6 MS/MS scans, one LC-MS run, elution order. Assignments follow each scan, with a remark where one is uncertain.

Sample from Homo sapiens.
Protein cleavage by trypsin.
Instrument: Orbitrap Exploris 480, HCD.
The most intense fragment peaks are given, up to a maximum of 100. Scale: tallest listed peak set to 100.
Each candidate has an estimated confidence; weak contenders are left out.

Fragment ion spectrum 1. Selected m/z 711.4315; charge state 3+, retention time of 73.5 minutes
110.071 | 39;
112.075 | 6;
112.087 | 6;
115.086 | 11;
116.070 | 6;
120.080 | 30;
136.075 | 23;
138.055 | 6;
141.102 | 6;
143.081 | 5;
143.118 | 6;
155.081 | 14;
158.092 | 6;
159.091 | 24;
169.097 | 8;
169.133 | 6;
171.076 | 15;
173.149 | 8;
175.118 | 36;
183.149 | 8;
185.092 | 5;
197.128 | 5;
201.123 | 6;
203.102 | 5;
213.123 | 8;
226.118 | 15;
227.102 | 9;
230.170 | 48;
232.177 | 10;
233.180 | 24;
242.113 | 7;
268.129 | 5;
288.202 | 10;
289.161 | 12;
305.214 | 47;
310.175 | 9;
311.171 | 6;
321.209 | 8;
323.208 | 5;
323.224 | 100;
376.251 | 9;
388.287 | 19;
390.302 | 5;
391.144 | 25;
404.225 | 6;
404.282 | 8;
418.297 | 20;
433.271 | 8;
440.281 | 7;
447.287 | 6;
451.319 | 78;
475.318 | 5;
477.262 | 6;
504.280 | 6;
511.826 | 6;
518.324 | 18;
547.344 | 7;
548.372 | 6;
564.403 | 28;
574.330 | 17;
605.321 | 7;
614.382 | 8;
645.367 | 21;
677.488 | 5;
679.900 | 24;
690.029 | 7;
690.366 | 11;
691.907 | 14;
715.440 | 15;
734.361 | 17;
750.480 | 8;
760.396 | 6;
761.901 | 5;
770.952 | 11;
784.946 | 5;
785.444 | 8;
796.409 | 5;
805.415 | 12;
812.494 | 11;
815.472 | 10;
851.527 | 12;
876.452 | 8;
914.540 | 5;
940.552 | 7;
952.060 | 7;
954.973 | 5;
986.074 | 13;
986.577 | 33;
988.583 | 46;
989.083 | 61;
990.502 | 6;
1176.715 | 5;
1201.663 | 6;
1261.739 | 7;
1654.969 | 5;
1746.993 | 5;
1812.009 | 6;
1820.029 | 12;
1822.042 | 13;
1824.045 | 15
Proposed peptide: (tmtpro)-ITGRPQPQVTWLK(tmtpro)
Confidence: fairly confident, 90%
Also possible: -
Peak annotations:
- y1 +K(tmtpro), 451.319
- y2 +L, 564.403
- y3 +W, 750.480
- y4 +T, 851.527
- b1 +(tmtpro)-I, 418.297
- b10^2+, 691.907
- b11^2+ +W, 784.946
- b4-NH3, 715.440
- b5-NH3, 812.494
- b6-NH3, 940.552
- a1, 390.302
- a3, 548.372
- Imm-R-NH3, 112.087
- Imm-W, 159.091
- cleaved tag, 305.214
- b11^2+ M+1, 785.444

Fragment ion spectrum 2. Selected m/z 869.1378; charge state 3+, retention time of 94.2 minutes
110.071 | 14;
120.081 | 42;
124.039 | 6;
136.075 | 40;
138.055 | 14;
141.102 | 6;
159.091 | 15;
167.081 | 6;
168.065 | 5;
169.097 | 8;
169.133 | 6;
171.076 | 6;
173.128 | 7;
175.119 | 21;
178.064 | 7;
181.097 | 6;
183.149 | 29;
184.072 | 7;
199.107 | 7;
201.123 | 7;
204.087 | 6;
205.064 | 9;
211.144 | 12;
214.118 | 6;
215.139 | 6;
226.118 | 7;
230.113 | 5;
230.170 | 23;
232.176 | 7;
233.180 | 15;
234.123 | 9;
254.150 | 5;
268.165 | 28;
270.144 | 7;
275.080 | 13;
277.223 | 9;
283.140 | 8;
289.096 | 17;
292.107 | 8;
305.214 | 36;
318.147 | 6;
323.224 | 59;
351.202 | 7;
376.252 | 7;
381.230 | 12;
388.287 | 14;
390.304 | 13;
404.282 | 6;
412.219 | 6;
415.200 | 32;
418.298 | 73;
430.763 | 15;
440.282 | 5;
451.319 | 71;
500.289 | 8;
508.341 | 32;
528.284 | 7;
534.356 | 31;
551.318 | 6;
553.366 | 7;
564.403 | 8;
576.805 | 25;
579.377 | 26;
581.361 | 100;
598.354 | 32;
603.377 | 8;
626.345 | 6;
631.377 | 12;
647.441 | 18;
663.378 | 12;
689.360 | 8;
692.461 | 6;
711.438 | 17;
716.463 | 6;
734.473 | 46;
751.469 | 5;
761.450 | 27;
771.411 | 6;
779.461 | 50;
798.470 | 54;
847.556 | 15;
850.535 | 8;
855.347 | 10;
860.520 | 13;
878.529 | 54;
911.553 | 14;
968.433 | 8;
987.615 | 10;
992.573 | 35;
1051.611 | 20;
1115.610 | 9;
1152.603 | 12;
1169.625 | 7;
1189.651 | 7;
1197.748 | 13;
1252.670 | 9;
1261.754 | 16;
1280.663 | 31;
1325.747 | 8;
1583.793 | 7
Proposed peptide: (tmtpro)-IYPTVNC(cam)QPLGM(ox)ISLM(ox)K(tmtpro)
Confidence: confident, 99%
Also possible: -
Peak annotations:
- y1 +K(tmtpro), 451.319
- y2 +M(ox), 598.354
- y3 +L, 711.438
- y4 +S, 798.470
- y5 +I, 911.553
- y7 +GM(ox), 1115.610
- y9 +PL, 1325.747
- y9^2+, 663.378
- b1 +(tmtpro)-I, 418.298
- b2 +Y, 581.361
- b4 +PT, 779.461
- b5 +V, 878.529
- b6 +N, 992.573
- b7 +C(cam), 1152.603
- b8 +Q, 1280.663
- y2-CH4SO, 534.356
- y3-CH4SO, 647.441
- y4-CH4SO, 734.473
- y5-CH4SO, 847.556
- y7-CH4SO, 1051.611
- y9-CH4SO, 1261.754
- y9-CH4SO^2+, 631.377
- b4-H2O, 761.450
- b5-H2O, 860.520
- a1, 390.304
- a2, 553.366
- a4, 751.469
- a5, 850.535
- a8, 1252.670
- PLG internal, 268.165
- LGM(ox) internal, 318.147
- PTVN internal, 412.219
- PLGM(ox) internal, 415.200
- PLGM(ox)I internal, 528.284
- Imm-Y, 136.075
- cleaved tag, 305.214

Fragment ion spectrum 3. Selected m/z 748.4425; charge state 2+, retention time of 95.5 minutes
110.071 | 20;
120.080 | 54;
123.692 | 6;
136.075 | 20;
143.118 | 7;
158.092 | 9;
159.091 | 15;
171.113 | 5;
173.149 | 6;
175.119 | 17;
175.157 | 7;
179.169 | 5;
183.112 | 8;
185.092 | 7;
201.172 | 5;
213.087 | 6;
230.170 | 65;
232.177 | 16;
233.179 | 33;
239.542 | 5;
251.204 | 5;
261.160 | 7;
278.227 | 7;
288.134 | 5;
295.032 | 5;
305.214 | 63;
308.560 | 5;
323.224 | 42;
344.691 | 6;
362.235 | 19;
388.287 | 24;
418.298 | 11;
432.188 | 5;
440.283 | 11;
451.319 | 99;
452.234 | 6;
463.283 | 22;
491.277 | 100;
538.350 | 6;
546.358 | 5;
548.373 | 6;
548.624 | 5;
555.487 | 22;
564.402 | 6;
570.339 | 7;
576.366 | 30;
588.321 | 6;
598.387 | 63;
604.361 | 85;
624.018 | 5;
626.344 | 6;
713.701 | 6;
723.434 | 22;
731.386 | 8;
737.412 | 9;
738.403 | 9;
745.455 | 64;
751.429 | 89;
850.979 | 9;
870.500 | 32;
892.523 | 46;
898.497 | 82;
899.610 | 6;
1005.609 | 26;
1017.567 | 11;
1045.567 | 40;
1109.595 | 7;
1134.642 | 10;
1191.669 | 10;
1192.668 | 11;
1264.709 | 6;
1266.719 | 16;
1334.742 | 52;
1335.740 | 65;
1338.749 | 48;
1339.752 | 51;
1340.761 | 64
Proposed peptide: (tmtpro)-GEIFFFK(tmtpro)
Confidence: tentative, 50%
Also possible: (tmtpro)-GELFFFK(tmtpro) (tentative, 50%)
The sequence fits with Ile and with Leu.
Peak annotations, taking the likeliest candidate:
- y1 +K(tmtpro), 451.319
- y2 +F, 598.387
- y3 +F, 745.455
- y4 +F, 892.523
- y5 +I, 1005.609
- y6 +E, 1134.642
- b1 +(tmtpro)-G, 362.235
- b2 +E, 491.277
- b3 +I, 604.361
- b4 +F, 751.429
- b5 +F, 898.497
- b6 +F, 1045.567
- a2, 463.283
- a3, 576.366
- a4, 723.434
- a5, 870.500
- a6, 1017.567
- IF internal, 261.160
- Imm-F, 120.080
- cleaved tag, 305.214

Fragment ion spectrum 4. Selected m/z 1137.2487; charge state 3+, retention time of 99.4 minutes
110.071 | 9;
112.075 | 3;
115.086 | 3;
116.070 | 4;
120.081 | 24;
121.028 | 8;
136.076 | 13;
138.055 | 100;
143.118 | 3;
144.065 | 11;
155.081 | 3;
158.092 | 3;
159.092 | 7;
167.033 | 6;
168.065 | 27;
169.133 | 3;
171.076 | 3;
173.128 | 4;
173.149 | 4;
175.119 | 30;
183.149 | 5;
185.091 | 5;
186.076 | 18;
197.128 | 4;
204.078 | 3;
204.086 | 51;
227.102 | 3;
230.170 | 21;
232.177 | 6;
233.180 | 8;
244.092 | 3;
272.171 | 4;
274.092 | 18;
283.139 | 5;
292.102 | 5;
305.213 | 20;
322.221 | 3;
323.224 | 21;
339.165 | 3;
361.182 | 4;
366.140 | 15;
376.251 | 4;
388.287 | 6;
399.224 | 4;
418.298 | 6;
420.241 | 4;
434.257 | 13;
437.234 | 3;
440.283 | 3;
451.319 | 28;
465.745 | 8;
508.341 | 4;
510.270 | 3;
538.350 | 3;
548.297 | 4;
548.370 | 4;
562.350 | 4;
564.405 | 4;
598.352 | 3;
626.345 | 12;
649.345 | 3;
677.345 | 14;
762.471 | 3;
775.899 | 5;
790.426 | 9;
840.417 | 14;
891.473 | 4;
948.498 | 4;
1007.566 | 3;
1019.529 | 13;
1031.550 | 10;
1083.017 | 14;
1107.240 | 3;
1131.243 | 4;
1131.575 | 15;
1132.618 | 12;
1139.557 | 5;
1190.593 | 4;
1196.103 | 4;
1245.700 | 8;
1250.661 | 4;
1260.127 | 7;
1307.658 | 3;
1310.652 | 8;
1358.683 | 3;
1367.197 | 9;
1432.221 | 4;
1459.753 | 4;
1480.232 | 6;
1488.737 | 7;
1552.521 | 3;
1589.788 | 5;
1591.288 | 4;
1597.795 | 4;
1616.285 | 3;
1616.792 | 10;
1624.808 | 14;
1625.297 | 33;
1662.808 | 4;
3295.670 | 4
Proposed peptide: (tmtpro)-ENEITGALLPC(cam)LDESRFENLGVSSLGER
Confidence: confident, 99%
Also possible: -
Peak annotations:
- y1 +R, 175.119
- y3 +GE, 361.182
- y10, 1031.550
- y12 +FE, 1307.658
- y14^2+ +SR, 775.899
- y15^2+ +E, 840.417
- y19^2+, 1083.017
- y20^2+ +L, 1139.557
- y21^2+ +L, 1196.103
- y23^2+ +GA, 1260.127
- y24^2+ +T, 1310.652
- y25^2+ +I, 1367.197
- y27^2+ +NE, 1488.737
- b1 +(tmtpro)-E, 434.257
- b2 +N, 548.297
- b3 +E, 677.345
- b4 +I, 790.426
- b5 +T, 891.473
- b6 +G, 948.498
- b7 +A, 1019.529
- b8 +L, 1132.618
- b9 +L, 1245.700
- y1-NH3, 158.092
- y15-NH3, 1662.808
- y25-NH3^2+, 1358.683
- y27-NH3^2+, 1480.232
- a3, 649.345
- precursor-H2O^3+, 1131.243
- precursor-NH3^3+, 1131.575
- Imm-F, 120.081
- cleaved tag, 305.213

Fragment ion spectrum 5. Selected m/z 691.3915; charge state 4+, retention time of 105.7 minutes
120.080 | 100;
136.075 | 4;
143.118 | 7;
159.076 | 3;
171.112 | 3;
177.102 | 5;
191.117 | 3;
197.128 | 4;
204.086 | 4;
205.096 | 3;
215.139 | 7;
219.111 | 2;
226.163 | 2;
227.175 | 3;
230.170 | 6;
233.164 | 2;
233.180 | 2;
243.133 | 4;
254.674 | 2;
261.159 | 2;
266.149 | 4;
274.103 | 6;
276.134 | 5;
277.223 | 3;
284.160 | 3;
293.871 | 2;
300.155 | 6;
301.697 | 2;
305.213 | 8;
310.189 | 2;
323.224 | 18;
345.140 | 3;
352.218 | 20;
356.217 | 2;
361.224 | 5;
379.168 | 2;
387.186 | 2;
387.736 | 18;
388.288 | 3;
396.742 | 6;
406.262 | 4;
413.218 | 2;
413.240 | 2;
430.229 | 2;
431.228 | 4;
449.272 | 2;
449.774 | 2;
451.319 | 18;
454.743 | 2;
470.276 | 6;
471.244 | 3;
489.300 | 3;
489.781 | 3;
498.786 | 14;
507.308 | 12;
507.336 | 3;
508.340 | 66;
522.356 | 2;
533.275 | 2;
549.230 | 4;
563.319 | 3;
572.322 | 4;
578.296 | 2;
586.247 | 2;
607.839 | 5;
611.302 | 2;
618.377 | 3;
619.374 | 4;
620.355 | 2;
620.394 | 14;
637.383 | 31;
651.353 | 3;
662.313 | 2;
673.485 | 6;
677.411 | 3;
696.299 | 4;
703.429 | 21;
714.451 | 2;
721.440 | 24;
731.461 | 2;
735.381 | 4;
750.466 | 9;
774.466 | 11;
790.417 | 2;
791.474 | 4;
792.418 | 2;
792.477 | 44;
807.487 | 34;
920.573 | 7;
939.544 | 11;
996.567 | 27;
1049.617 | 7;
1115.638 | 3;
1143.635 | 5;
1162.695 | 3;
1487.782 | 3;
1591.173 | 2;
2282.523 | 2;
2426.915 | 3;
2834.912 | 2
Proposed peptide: (tmtpro)-TTLTAFGFASADLIEIGLEGK(tmtpro)
Confidence: confident, 99%
Also possible: -
Peak annotations:
- y1 +K(tmtpro), 451.319
- y1^2+, 226.163
- y2 +G, 508.340
- y2^2+, 254.674
- y3 +E, 637.383
- y4 +L, 750.466
- y5 +G, 807.487
- y6 +I, 920.573
- y7 +E, 1049.617
- y8 +I, 1162.695
- b1 +(tmtpro)-T, 406.262
- b2 +T, 507.308
- b3 +L, 620.394
- b4 +T, 721.440
- b5 +A, 792.477
- b6 +F, 939.544
- b7 +G, 996.567
- b8 +F, 1143.635
- y3-H2O, 619.374
- y3-NH3, 620.355
- y3-H2O^2+, 310.189
- b2-H2O, 489.300
- b4-H2O, 703.429
- b5-H2O, 774.466
- a8, 1115.638
- IG-CO internal, 143.118
- AS internal, 159.076
- IG internal, 171.112
- FG-CO internal, 177.102
- AF-CO internal, 191.117
- TL-H2O internal, 197.128
- FG internal, 205.096
- TL internal, 215.139
- AF internal, 219.111
- LI internal, 227.175
- IE internal, 243.133
- SAD internal, 274.103
- AFG internal, 276.134
- ADL internal, 300.155
- ASAD internal, 345.140
- LIE internal, 356.217
- SADL internal, 387.186
- ADLI internal, 413.240
- DLIE internal, 471.244
- Imm-F, 120.080
- cleaved tag, 305.213

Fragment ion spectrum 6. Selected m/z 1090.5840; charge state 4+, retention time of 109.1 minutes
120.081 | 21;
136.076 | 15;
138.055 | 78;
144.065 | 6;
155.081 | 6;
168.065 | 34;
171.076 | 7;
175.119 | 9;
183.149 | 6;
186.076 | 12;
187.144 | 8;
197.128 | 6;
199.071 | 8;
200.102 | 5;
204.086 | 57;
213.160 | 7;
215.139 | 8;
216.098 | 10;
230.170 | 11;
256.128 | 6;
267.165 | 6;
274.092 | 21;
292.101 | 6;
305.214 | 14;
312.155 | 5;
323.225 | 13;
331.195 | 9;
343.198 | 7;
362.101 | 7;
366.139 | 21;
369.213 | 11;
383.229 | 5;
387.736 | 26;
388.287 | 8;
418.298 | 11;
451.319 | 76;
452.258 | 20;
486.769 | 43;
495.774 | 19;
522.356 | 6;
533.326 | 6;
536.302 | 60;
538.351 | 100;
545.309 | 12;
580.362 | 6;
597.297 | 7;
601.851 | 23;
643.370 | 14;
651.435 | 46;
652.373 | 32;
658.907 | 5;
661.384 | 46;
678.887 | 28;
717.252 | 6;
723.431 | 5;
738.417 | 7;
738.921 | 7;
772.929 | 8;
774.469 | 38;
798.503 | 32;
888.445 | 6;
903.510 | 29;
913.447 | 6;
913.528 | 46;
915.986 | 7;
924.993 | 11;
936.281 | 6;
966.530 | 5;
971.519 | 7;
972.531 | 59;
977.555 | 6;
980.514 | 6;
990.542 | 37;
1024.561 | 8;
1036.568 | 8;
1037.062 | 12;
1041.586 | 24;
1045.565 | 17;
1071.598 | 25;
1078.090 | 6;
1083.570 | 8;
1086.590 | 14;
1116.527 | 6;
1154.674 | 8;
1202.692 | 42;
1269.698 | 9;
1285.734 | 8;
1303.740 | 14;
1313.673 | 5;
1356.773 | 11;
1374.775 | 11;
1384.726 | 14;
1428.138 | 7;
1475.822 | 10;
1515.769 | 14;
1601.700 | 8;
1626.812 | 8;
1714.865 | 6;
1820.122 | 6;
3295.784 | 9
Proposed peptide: (tmtpro)-LDQIESVITATSANTQLVLETLAQMDDLQDFLSK(tmtpro)
Confidence: confident, 99%
Also possible: -
Peak annotations:
- y1 +K(tmtpro), 451.319
- y2 +S, 538.351
- y3 +L, 651.435
- y4 +F, 798.503
- y5 +D, 913.528
- y6 +Q, 1041.586
- y7 +L, 1154.674
- y8 +D, 1269.698
- y9 +D, 1384.726
- y10 +M, 1515.769
- y12 +AQ, 1714.865
- b1 +(tmtpro)-L, 418.298
- b2 +D, 533.326
- b3 +Q, 661.384
- b4 +I, 774.469
- b5 +E, 903.510
- b6 +S, 990.542
- b8 +VI, 1202.692
- b9 +T, 1303.740
- b10 +A, 1374.775
- b11 +T, 1475.822
- y6-NH3, 1024.561
- y11-NH3, 1626.812
- b3-H2O, 643.370
- b6-H2O, 972.531
- b7-H2O, 1071.598
- b9-H2O, 1285.734
- b10-H2O, 1356.773
- IT-CO internal, 187.144
- IT-H2O internal, 197.128
- AQ internal, 200.102
- VI internal, 213.160
- IT internal, 215.139
- NT internal, 216.098
- TQL internal, 343.198
- MDD internal, 362.101
- Imm-F, 120.081
- cleaved tag, 305.214